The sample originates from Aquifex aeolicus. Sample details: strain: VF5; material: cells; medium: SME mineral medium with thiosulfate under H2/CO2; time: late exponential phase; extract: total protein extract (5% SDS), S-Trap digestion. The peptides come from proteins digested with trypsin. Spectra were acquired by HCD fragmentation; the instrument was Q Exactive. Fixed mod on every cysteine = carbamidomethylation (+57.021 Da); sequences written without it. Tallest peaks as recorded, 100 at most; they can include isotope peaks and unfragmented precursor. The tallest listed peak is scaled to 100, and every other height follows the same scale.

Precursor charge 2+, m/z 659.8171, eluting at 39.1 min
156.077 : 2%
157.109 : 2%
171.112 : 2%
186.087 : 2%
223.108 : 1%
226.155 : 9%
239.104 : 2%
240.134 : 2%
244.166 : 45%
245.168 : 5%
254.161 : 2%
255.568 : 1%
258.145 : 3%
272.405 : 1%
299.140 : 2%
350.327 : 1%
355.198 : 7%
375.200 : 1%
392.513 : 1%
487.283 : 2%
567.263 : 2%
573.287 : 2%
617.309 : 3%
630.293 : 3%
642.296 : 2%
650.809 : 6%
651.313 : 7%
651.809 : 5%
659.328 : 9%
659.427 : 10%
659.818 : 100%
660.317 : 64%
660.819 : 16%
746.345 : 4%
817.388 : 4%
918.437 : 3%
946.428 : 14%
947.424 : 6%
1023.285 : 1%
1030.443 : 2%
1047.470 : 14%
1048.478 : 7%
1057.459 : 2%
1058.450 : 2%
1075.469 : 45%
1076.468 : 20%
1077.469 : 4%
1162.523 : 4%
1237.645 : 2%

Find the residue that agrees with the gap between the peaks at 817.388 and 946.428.
The separation is 129.040, consistent with glutamate (E) at residue mass 129.043.

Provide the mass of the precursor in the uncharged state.
It comes to 1317.620 Da, via (m/z − 1.00728) × 2.

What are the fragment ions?
y2 at 244.166 | y5 at 573.287 | y10 at 1162.523 | b2 at 254.161 | b5 at 617.309 | b6 at 746.345 | b7 at 817.388 | b8 at 946.428 | b9 at 1075.469 | y2-H2O at 226.155 | y3-H2O at 355.198 | y9-H2O at 1047.470 | b9-H2O at 1057.459 | a8 at 918.437 | precursor-H2O(2+) at 650.809 | precursor(2+) at 659.818 | y2 M+1 at 245.168 | precursor-H2O(2+) M+1 at 651.313 | precursor-H2O(2+) M+2 at 651.809 | precursor(2+) M+1 at 660.317 | precursor(2+) M+2 at 660.819 | b8 M+1 at 947.424 | y9-H2O M+1 at 1048.478 | b9 M+1 at 1076.468 | b9 M+2 at 1077.469

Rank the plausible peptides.
RPSFEEAEEPK, probability 99%

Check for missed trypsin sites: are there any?
Missed sites: 0.